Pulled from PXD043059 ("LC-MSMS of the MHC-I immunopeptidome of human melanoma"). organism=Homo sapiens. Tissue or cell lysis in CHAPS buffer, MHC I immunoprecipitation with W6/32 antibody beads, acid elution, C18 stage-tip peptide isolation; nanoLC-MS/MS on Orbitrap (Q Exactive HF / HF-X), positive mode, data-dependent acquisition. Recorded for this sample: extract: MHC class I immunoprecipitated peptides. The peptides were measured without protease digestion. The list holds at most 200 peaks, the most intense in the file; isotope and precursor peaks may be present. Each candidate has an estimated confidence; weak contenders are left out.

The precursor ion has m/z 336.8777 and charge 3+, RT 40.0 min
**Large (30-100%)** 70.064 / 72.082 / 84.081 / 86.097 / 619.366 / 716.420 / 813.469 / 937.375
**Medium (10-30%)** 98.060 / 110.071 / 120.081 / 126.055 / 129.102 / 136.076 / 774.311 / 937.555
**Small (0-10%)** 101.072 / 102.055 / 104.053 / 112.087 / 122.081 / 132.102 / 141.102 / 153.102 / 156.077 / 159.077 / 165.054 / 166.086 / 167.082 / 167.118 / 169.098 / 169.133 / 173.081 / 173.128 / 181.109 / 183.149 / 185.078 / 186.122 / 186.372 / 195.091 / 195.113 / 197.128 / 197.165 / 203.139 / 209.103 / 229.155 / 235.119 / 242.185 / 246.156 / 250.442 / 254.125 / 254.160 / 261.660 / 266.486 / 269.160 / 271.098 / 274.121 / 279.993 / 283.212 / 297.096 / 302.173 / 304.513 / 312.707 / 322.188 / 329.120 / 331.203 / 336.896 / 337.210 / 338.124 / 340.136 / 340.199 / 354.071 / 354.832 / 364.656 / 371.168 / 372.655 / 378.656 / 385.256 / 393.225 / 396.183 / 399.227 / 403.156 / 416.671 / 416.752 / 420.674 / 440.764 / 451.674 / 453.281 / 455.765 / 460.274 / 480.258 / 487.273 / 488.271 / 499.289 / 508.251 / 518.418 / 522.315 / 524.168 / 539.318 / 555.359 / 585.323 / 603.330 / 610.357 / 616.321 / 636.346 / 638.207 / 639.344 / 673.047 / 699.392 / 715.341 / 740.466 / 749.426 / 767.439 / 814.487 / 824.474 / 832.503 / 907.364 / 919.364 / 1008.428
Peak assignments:
132.102	y1
269.160	y2
340.199	y3
453.281	y4
639.344	y6
767.439	y7
440.764	y8^2+
242.185	b2
740.466	b7
322.188	y3-H2O
749.426	y7-H2O
539.318	b5-NH3
331.203	precursor-NH3^3+
84.081	imm K-NH3
86.097	imm L/I
102.055	imm E
110.071	imm H
Putative IDs: {"KLKGEIAHL": "fairly confident"}
Mods: none
Monoisotopic mass: 1007.6128 Da
Intensity explained: 19%
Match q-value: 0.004
From protein: Centrosomal protein of 55 kDa (CEP55, Q53EZ4)
Position in protein: 29-37
Organism: Homo sapiens
Neutral mass: 1007.611 Da